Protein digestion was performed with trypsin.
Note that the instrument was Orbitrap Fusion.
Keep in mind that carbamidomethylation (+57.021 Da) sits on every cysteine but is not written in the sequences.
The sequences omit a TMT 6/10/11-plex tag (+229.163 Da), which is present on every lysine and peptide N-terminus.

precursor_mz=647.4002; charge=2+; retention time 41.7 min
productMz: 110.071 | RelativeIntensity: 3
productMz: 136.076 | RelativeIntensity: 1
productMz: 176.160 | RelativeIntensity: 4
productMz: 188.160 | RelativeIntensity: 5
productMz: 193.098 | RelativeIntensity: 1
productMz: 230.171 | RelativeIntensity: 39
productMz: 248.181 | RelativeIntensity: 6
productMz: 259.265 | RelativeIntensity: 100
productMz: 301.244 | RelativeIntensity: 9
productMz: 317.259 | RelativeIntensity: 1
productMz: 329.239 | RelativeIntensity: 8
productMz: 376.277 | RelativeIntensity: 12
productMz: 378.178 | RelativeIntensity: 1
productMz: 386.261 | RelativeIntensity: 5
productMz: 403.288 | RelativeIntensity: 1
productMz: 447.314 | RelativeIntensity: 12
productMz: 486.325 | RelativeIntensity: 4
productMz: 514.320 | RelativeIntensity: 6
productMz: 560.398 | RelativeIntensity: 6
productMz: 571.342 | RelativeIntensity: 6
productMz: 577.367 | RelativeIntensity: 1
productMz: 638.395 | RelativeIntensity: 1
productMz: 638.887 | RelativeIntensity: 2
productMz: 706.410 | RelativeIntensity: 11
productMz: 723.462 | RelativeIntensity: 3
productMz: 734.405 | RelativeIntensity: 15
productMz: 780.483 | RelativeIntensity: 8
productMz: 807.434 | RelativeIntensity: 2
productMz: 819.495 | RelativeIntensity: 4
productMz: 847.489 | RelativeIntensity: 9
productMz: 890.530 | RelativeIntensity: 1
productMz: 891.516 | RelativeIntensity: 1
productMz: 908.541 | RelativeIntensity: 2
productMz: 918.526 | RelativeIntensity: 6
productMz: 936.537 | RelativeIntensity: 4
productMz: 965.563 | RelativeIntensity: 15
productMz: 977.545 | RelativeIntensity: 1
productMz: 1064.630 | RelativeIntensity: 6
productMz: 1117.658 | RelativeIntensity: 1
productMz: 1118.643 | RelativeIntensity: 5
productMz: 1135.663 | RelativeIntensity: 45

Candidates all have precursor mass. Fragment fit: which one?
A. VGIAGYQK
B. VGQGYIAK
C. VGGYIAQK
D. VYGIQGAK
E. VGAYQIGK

Final answer: B, VGQGYIAK. For the b and y ions, the match counts are 6 for A, 14 for B, 6 for C, 6 for D and 6 for E.

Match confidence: 99%
Marked peaks: tag ion 230.171, y7 965.563, b5 734.405, y1 376.277, y2 447.314, a5 706.410, b6 847.489, a1 301.244, b1 329.239, y5 780.483, y3 560.398, b4 571.342, b7 918.526, b3 514.320, b2 386.261, a6 819.495, a3 486.325, y4 723.462, y6 908.541, prec-17^2+ 638.887, immonium Y 136.076, y6-17 891.516, prec-18^2+ 638.395, a7 890.530